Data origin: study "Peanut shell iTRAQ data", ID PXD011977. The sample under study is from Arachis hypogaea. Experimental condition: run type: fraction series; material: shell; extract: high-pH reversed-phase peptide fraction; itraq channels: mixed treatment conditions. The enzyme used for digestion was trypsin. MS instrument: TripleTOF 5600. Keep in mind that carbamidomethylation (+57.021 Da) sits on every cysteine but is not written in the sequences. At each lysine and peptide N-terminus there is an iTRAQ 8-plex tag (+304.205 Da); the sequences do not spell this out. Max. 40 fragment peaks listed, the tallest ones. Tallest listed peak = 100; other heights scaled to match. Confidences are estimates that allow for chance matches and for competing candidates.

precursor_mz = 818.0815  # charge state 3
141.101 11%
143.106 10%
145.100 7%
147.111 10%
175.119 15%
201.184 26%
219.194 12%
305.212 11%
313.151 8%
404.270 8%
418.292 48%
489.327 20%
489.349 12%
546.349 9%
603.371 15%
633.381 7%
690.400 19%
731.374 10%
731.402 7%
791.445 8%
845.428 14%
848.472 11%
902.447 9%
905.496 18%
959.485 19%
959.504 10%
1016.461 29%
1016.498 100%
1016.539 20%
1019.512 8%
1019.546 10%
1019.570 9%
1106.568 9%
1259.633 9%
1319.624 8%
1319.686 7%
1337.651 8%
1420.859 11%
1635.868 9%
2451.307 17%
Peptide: LAGGSTGGNSSGSVGGGGGPTNMLR
Certainty: very strong
Lower-ranked matches: none
Share of listed intensity explained: 62%
Species: Arachis hypogaea
Residues the ladder does not order: G12-S13, P20-L24
Labelled peaks:
y1 +R: 175.119
y6: 731.374
y8 +GG: 845.428
y9 +G: 902.447
y10 +G: 959.485
y11 +G: 1016.498
y14 +GSV: 1259.633
b1 +L: 418.292
b2 +A: 489.327
b3 +G: 546.349
b4 +G: 603.371
b5 +S: 690.400
b6 +T: 791.445
b7 +G: 848.472
b8 +G: 905.496
b9 +N: 1019.546
b10 +S: 1106.568
b13 +SGS: 1337.651
b13-H2O: 1319.624
internal-PTN: 313.151
tag ion: 305.212